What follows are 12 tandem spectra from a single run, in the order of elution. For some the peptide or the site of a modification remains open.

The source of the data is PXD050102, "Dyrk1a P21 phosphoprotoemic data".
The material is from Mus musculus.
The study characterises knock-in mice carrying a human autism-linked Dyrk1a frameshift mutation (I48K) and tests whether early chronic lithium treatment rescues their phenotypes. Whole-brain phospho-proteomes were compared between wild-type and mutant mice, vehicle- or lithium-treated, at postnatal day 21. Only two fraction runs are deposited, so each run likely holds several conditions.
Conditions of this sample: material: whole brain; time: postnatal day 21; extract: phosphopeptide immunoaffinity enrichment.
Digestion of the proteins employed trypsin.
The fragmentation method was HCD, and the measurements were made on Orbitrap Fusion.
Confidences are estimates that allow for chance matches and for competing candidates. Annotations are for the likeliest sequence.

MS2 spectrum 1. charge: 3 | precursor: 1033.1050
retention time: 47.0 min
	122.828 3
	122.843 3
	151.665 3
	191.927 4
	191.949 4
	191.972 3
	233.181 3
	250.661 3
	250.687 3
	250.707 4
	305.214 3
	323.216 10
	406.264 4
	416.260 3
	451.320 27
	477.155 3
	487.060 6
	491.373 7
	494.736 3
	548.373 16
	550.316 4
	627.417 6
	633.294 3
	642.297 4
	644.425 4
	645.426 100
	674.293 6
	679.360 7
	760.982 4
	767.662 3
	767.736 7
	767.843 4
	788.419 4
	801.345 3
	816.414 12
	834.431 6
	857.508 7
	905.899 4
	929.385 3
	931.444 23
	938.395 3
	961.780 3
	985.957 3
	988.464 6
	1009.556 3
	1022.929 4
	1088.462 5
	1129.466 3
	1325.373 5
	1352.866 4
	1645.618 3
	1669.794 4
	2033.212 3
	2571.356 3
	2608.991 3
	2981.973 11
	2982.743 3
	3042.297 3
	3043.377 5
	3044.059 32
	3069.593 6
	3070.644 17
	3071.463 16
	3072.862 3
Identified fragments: 451.320 -> y1 +K[TMTpro]; 548.373 -> y2 +P; 645.426 -> y3 +P; 323.216 -> y3++; 857.508 -> y5 +PD; 406.264 -> b1 +[TMTpro]-T; 550.316 -> b3 +GS; 679.360 -> b4 +E; 816.414 -> b5 +H; 931.444 -> b6 +N[Deamidated]; 988.464 -> b7 +G; 494.736 -> b7++; 674.293 -> b10++ +PM[Oxidation]D; 627.417 -> y3-H2O; 801.345 -> b13-H3PO4++; 788.419 -> a5; 305.214 -> cleaved tag
Peptide matches:
  [TMTpro]-TGSEHN[Deamidated]GPM[Oxidation]DGQS[Phospho]GS[Phospho]ETSPDPPK[TMTpro] - probable
Monoisotopic mass: 3096.2918 Da; Protein match: Heat shock 70 kDa protein 4L (Hspa4l, P48722); Taxon: Mus musculus

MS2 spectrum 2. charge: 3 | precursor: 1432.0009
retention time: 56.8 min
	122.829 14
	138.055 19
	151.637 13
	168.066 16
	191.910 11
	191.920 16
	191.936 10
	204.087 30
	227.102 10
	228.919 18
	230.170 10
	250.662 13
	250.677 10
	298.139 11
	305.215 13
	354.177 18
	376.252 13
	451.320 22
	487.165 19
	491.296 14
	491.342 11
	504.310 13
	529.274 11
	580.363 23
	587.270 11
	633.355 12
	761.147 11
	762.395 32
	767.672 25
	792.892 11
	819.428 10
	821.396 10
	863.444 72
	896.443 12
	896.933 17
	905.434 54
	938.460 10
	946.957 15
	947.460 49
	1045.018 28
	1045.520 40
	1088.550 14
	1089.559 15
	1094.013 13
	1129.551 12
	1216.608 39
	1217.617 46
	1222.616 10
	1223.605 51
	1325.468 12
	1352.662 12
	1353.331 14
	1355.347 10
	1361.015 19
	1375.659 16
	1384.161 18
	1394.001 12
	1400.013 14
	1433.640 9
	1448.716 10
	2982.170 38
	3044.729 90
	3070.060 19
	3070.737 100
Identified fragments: 451.320 -> y1 +K[TMTpro]; 580.363 -> y2 +E; 1223.605 -> y8; 1094.013 -> y17++; 376.252 -> b1 +[TMTpro]-A; 504.310 -> b2 +Q; 633.355 -> b3 +E; 762.395 -> b4 +E; 863.444 -> b5 +T; 1088.550 -> b7 +PQ; 1216.608 -> b8 +Q; 1384.161 -> b24++; 946.957 -> y15-H3PO4++; 1045.018 -> y17-H3PO4++; 1375.659 -> b24-NH3++; 298.139 -> PEA internal; 354.177 -> PQQ internal; 305.215 -> cleaved tag; 1045.520 -> y17-H3PO4++ isotope; 1089.559 -> b7 isotope; 1217.617 -> b8 isotope
Peptide matches:
  [TMTpro]-AQEETPQQPEAAAAVT[Phospho]TPVTPAGHS[Phospho]HPETNSN[Deamidated]EK[TMTpro] - uncertain
  [TMTpro]-AQEETPQQPEAAAAVT[Phospho]TPVTPAGHS[Phospho]HPETN[Deamidated]SNEK[TMTpro] - uncertain
Protein match: Band 4.1-like protein 1 (Epb41l1, Q9Z2H5); Taxon: Mus musculus

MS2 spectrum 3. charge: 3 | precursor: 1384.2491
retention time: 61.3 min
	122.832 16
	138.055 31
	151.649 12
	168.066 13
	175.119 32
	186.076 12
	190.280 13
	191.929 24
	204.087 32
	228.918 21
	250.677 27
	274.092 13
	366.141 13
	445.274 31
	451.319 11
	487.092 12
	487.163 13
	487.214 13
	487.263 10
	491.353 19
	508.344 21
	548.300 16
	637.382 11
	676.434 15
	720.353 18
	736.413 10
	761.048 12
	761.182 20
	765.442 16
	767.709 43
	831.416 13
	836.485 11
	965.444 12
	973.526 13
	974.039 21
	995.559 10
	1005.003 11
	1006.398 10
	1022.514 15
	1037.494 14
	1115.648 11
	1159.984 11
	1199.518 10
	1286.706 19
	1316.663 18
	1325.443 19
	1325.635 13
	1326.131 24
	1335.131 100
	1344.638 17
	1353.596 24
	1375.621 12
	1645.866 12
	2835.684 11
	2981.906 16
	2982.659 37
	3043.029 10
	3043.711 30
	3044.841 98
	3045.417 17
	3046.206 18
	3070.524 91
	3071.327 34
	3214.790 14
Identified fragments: 451.319 -> y1 +K[TMTpro]; 508.344 -> y2 +G; 637.382 -> y3 +E; 765.442 -> y4 +Q; 836.485 -> y5 +A; 1325.635 -> y10; 548.300 -> b3 +[TMTpro]-EGG; 720.353 -> b5 +GD; 965.444 -> b8 +SSA
Peptide matches:
  [TMTpro]-EGGGDSSASS[Phospho]PTEEEQEQGEMSAC[Carbamidomethyl]SDEGTAQEGK[TMTpro] picked at isotope +1 - uncertain
  [TMTpro]-EGGGDSSAS[Phospho]SPTEEEQEQGEMSAC[Carbamidomethyl]SDEGTAQEGK[TMTpro] picked at isotope +1 - outside chance
The site of the modification is ambiguous.

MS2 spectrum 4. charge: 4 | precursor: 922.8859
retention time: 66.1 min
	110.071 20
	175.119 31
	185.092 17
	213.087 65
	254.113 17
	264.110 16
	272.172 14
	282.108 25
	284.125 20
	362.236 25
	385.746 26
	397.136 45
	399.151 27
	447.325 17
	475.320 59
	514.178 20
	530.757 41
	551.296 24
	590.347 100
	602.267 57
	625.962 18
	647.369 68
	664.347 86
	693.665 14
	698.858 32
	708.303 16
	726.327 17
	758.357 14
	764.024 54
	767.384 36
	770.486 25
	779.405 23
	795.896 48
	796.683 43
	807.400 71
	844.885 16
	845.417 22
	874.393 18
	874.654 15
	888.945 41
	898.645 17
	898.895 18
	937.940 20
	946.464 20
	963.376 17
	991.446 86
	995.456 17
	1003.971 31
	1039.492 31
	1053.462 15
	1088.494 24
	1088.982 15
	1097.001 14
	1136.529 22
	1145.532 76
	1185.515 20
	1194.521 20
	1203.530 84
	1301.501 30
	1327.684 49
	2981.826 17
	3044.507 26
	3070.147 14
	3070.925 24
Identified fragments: 175.119 -> y1 +R; 770.486 -> y3 +K[TMTpro]Y; 385.746 -> y3++; 551.296 -> y6++ +SED; 1327.684 -> y8 +PE; 664.347 -> y8++; 844.885 -> y11++ +GHS[Phospho]; 937.940 -> y13++ +SV; 995.456 -> y14++ +D; 1194.521 -> y18++; 796.683 -> y18+++; 362.236 -> b1 +[TMTpro]-G; 475.320 -> b2 +L; 590.347 -> b3 +N[Deamidated]; 647.369 -> b4 +G; 807.400 -> b5 +C[Carbamidomethyl]; 1301.501 -> b9; 698.858 -> y9-H3PO4++; 767.384 -> y10-H3PO4++; 795.896 -> y11-H3PO4++; 888.945 -> y13-H3PO4++; 946.464 -> y14-H3PO4++; 1003.971 -> y15-H3PO4++; 1039.492 -> y16-H3PO4++; 1097.001 -> y17-H3PO4++; 1145.532 -> y18-H3PO4++; 1185.515 -> y18-H2O++; 991.446 -> b7-H3PO4; 1203.530 -> b9-H3PO4; 447.325 -> a2; 779.405 -> a5; 185.092 -> PD-CO internal; 213.087 -> PD internal; 284.125 -> PDA internal; 399.151 -> DPDA internal; 514.178 -> PDADD internal; 110.071 -> immonium H
Peptide matches:
  [TMTpro]-GLN[Deamidated]GC[Carbamidomethyl]DS[Phospho]PDPDADDSVGHS[Phospho]PESEDK[TMTpro]YR - probable
Monoisotopic mass: 3687.5207 Da; Protein match: Myocyte-specific enhancer factor 2C (Mef2c, Q8CFN5); Taxon: Mus musculus

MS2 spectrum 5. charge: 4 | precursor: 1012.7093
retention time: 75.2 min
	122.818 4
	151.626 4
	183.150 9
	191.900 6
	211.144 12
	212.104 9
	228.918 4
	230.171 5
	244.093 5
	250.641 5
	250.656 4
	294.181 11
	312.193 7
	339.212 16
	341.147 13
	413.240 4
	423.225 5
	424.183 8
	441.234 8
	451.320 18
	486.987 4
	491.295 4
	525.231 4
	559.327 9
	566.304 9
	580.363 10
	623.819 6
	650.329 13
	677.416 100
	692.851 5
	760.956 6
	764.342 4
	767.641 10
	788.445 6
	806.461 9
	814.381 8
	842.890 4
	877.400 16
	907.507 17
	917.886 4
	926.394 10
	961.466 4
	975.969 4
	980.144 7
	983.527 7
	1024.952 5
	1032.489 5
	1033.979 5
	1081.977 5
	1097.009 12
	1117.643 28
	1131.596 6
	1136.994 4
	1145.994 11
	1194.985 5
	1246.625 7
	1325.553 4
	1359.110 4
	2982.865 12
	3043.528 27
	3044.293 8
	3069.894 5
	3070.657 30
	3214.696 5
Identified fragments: 451.320 -> y1 +K[TMTpro]; 580.363 -> y2 +E; 677.416 -> y3 +P; 339.212 -> y3++; 806.461 -> y4 +E; 907.507 -> y5 +T; 1117.643 -> y7 +PL; 559.327 -> y7++; 650.329 -> b3 +[TMTpro]-TED; 788.445 -> y4-H2O; 1032.489 -> y15-H2O++; 1131.596 -> b7-H3PO4; 566.304 -> b7-H3PO4++; 1246.625 -> b8-H3PO4; 623.819 -> b8-H3PO4++; 814.381 -> b11-H3PO4++; 842.890 -> b12-H3PO4++; 926.394 -> b13-H2O++; 1024.952 -> b15-NH3++; 1145.994 -> b17-H2O++; 183.150 -> PL-CO internal; 211.144 -> PL internal; 212.104 -> PN internal; 244.093 -> NE internal; 294.181 -> TPL-H2O internal; 312.193 -> TPL internal; 341.147 -> NEP internal; 413.240 -> TPLT internal; 441.234 -> PLTE internal
Peptide matches:
  [TMTpro]-TEDERIT[Phospho]N[Deamidated]HEDGSPVNEPNET[Phospho]TPLTEPEK[TMTpro] - probable
Monoisotopic mass: 4046.8168 Da; Protein match: Neural cell adhesion molecule 2 (Ncam2, O35136); Taxon: Mus musculus

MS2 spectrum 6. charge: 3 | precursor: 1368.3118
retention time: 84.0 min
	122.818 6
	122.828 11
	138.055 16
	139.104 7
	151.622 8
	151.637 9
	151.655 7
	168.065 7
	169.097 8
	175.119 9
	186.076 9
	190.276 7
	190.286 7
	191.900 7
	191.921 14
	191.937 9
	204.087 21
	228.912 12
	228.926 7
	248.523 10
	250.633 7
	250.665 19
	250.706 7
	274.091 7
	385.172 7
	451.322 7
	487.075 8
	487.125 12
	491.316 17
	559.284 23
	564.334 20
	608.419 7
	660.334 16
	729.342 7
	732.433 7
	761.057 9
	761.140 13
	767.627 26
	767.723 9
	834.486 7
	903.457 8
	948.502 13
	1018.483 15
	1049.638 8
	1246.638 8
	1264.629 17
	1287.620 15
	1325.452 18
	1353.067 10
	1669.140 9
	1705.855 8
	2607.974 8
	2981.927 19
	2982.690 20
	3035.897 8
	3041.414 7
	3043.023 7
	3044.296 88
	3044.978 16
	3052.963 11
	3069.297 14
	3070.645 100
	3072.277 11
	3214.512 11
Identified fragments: 175.119 -> y1 +R; 559.284 -> y5; 660.334 -> y6 +T; 903.457 -> y9 +GSV; 1018.483 -> y10 +D; 1287.620 -> y13 +PAT; 564.334 -> b3 +[TMTpro]-SAT; 732.433 -> b5 +PA; 948.502 -> b7 +TD; 1264.629 -> b11; 1246.638 -> b11-H2O
Peptide matches:
  [TMTpro]-SATPATDGSATPATDGSVTPATDGSIT[Phospho]PATDGSVTPATDR picked at isotope +1 - outside chance
  [TMTpro]-SATPATDGSATPATDGSVT[Phospho]PATDGSITPATDGSVTPATDR picked at isotope +1 - outside chance
  [TMTpro]-SATPATDGSATPATDGSVTPATDGS[Phospho]ITPATDGSVTPATDR picked at isotope +1 - outside chance
  [TMTpro]-SATPATDGSATPATDGS[Phospho]VTPATDGSITPATDGSVTPATDR picked at isotope +1 - outside chance
The site of the modification is ambiguous.

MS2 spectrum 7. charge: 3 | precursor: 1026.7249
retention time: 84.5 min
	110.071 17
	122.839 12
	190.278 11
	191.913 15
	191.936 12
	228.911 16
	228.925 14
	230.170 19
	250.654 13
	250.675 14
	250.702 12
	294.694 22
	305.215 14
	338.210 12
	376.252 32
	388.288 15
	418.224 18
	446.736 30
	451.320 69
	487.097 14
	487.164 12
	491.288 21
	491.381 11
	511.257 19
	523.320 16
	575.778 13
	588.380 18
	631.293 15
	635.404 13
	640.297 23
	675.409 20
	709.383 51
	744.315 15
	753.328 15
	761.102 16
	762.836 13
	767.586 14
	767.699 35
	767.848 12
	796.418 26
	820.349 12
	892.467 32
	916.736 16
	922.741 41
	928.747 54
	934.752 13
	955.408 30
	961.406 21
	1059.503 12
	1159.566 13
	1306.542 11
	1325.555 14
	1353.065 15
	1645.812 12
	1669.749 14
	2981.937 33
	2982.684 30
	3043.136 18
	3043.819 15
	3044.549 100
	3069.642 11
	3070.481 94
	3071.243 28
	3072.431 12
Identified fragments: 451.320 -> y1 +K[TMTpro]; 588.380 -> y2 +H; 294.694 -> y2++; 675.409 -> y3 +S; 338.210 -> y3++; 418.224 -> y4++ +C[Carbamidomethyl]; 892.467 -> y5 +G; 446.736 -> y5++; 511.257 -> y6++ +E; 575.778 -> y7++ +E; 640.297 -> y8++ +E; 376.252 -> b1 +[TMTpro]-A; 523.320 -> b2 +F; 709.383 -> b4 +GE; 796.418 -> b5 +S; 631.293 -> y8-H2O++; 753.328 -> y10-H2O++; 110.071 -> immonium H; 305.215 -> cleaved tag
Peptide matches:
  [TMTpro]-AFGESS[Phospho]T[Phospho]ES[Phospho]DEDEEEGC[Carbamidomethyl]SHK[TMTpro] - favoured

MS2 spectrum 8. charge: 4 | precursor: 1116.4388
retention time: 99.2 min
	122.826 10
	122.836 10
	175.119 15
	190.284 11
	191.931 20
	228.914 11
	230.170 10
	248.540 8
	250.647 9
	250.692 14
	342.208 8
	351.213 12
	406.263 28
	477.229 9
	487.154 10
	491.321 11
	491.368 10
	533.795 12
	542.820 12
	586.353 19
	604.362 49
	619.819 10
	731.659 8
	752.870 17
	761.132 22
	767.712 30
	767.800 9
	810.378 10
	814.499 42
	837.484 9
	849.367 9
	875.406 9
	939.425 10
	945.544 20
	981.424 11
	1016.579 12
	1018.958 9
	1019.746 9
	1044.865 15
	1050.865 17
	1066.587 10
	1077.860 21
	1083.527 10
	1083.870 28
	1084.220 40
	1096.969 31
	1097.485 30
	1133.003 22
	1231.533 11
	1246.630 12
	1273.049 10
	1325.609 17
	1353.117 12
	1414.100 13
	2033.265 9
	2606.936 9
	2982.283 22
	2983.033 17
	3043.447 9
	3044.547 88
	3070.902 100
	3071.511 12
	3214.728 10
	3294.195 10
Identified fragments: 175.119 -> y1 +R; 1066.587 -> y6; 533.795 -> y6++; 619.819 -> y8++ +GD; 752.870 -> y10++ +HE; 810.378 -> y11++ +D; 939.425 -> y13++ +EE; 1096.969 -> y16++ +GEE; 731.659 -> y16+++; 406.263 -> b1 +[TMTpro]-T; 604.362 -> b3 +PT; 814.499 -> b5 +PL; 945.544 -> b6 +M; 1016.579 -> b7 +A; 1231.533 -> y19-H3PO4++; 586.353 -> b3-H2O
Peptide matches:
  [TMTpro]-TPTPLMANDS[Phospho]T[Phospho]ET[Phospho]S[Phospho]EAGEEEEDHEGDSENK[TMTpro]ER - favoured

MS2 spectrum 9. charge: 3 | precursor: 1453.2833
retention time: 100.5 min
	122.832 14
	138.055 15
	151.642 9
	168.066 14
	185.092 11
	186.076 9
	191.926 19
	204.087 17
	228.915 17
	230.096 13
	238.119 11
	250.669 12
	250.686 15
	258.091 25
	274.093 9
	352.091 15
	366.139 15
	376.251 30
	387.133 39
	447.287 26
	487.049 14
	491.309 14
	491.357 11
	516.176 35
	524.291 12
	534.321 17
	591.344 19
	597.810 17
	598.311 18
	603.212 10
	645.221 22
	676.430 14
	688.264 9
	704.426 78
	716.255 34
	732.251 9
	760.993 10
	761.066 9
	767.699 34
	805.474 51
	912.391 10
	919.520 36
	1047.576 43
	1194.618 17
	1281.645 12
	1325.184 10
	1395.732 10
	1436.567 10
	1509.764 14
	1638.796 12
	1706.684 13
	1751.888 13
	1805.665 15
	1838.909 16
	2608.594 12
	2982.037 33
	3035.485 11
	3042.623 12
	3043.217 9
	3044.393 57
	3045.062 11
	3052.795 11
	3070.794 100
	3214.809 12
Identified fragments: 912.391 -> y8; 376.251 -> b1 +[TMTpro]-A; 447.287 -> b2 +A; 534.321 -> b3 +S; 591.344 -> b4 +G; 704.426 -> b5 +I; 805.474 -> b6 +T; 919.520 -> b7 +N; 1047.576 -> b8 +Q; 1194.618 -> b9 +M[Oxidation]; 1281.645 -> b10 +S; 1509.764 -> b12 +ID; 1638.796 -> b13 +E; 1751.888 -> b14 +L; 1838.909 -> b15 +S; 1436.567 -> y13-NH3; 1706.684 -> y16-H3PO4; 676.430 -> a5; 352.091 -> PS[Phospho]S internal; 387.133 -> PC[Carbamidomethyl]E internal; 516.176 -> PC[Carbamidomethyl]EE internal; 645.221 -> PC[Carbamidomethyl]EEE internal; 716.255 -> PC[Carbamidomethyl]EEEA internal
Peptide matches:
  [TMTpro]-AASGITNQM[Oxidation]SIDELSPC[Carbamidomethyl]EEEAPS[Phospho]SPAEDEHNQN[Deamidated]GNLD - favoured
  [TMTpro]-AASGITNQM[Oxidation]SIDELSPC[Carbamidomethyl]EEEAPS[Phospho]SPAEDEHN[Deamidated]QNGNLD - outside chance
  [TMTpro]-AASGITNQM[Oxidation]SIDELSPC[Carbamidomethyl]EEEAPS[Phospho]SPAEDEHNQNGN[Deamidated]LD - outside chance
Protein match: Dual specificity calcium/calmodulin-dependent 3',5'-cyclic nucleotide phosphodiesterase 1B (Pde1b, Q01065); Taxon: Mus musculus

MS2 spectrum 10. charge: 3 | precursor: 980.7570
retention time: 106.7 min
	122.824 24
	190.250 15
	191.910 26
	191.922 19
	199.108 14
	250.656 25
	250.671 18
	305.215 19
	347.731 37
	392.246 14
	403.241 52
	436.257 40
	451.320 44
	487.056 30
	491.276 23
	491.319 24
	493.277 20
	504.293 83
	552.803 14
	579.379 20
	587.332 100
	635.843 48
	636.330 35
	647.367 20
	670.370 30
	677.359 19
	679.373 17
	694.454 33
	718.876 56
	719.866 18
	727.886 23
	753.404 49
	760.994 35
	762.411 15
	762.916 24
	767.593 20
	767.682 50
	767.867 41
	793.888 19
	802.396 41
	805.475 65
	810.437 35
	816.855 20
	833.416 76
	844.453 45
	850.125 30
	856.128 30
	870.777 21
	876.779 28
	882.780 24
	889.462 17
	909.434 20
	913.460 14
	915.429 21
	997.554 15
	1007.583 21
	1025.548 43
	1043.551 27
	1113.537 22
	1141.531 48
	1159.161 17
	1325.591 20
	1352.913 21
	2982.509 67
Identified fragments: 694.454 -> y3 +SK[TMTpro]R; 347.731 -> y3++; 1007.583 -> y6 +PTD; 504.293 -> y6++; 436.257 -> b1 +[TMTpro]-M; 493.277 -> b2 +G; 677.359 -> b4 +PS; 1141.531 -> b8; 587.332 -> y8-H3PO4++; 833.416 -> b6-H3PO4; 1043.551 -> b8-H3PO4; 1113.537 -> a8; 305.215 -> cleaved tag
Peptide matches:
  [TMTpro]-MGPSSS[Phospho]PIPS[Phospho]PS[Phospho]PS[Phospho]PTDSK[TMTpro]R - uncertain
  [TMTpro]-MGPSS[Phospho]SPIPS[Phospho]PS[Phospho]PS[Phospho]PTDSK[TMTpro]R - outside chance
The site of the modification is ambiguous.
Protein match: Protein kinase C gamma type (Prkcg, P63318); Taxon: Mus musculus

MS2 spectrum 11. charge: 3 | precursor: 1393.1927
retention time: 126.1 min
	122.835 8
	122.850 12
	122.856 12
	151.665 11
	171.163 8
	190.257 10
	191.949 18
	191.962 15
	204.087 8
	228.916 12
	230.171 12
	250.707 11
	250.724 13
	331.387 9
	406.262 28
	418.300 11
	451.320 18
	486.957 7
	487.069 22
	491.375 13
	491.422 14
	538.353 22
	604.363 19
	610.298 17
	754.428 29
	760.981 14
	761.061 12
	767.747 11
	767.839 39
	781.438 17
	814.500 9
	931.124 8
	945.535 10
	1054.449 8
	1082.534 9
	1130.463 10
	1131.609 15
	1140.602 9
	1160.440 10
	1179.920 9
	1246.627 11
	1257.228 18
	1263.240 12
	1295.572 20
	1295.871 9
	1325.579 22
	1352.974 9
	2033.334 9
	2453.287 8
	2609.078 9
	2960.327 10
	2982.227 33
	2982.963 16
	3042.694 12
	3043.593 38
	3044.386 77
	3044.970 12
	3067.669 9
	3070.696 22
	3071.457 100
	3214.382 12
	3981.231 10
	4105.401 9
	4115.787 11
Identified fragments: 451.320 -> y1 +K[TMTpro]; 781.438 -> y4 +SEN; 1082.534 -> y7 +EGD; 610.298 -> y8++ +H; 1054.449 -> y16++; 406.262 -> b1 +[TMTpro]-T; 604.363 -> b3 +PT; 814.500 -> b5 +PL; 945.535 -> b6 +M
Peptide matches:
  [TMTpro]-TPTPLMANDS[Phospho]T[Phospho]ET[Phospho]S[Phospho]EAGEEEEDHEGDSENK[TMTpro] - favoured

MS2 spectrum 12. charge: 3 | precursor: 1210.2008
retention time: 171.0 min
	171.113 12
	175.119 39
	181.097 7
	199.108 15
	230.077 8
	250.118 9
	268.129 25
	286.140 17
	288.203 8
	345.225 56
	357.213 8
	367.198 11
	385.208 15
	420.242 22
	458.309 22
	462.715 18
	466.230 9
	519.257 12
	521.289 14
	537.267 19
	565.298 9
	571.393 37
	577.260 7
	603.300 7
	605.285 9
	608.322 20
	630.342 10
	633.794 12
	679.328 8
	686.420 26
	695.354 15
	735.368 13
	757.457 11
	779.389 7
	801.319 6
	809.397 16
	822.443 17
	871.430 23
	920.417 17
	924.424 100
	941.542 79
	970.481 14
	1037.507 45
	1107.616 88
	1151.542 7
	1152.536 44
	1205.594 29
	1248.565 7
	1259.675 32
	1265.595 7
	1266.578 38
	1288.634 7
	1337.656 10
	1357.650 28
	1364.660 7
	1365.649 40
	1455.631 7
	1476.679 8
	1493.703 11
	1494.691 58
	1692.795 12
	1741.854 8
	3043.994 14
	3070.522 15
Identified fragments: 175.119 -> y1 +R; 288.203 -> y2 +L; 345.225 -> y3 +G; 458.309 -> y4 +L; 571.393 -> y5 +L; 686.420 -> y6 +D; 757.457 -> y7 +A; 941.542 -> y9 +PS; 1205.594 -> y11 +PS[Phospho]; 603.300 -> y11++; 420.242 -> b1 +[TMTpro]-D; 521.289 -> b2 +T; 608.322 -> b3 +S; 695.354 -> b4 +S; 809.397 -> b5 +N; 924.424 -> b6 +D; 1037.507 -> b7 +I; 1151.542 -> b8 +N; 1265.595 -> b10 +GG; 1364.660 -> b11 +V; 1493.703 -> b12 +E; 1107.616 -> y11-H3PO4; 1288.634 -> y12-H3PO4; 1455.631 -> y13-H3PO4; 920.417 -> y17-H3PO4++; 1248.565 -> b10-NH3; 1476.679 -> b12-NH3; 171.113 -> LG internal; 181.097 -> PT-H2O internal; 199.108 -> PT internal; 230.077 -> ND internal; 268.129 -> GVE-H2O internal; 286.140 -> GVE internal; 385.208 -> PSTV internal
Peptide matches:
  [TMTpro]-DTSSNDINGGVEPTPSTVS[Phospho]T[Phospho]PS[Phospho]PSADLLGLR - favoured
  [TMTpro]-DTSSNDINGGVEPTPS[Phospho]TVST[Phospho]PS[Phospho]PSADLLGLR - outside chance
  [TMTpro]-DTSSNDINGGVEPTPST[Phospho]VST[Phospho]PS[Phospho]PSADLLGLR - outside chance
The site of the modification is ambiguous.
Protein match: AP-2 complex subunit alpha-1 (Ap2a1, P17426); Taxon: Mus musculus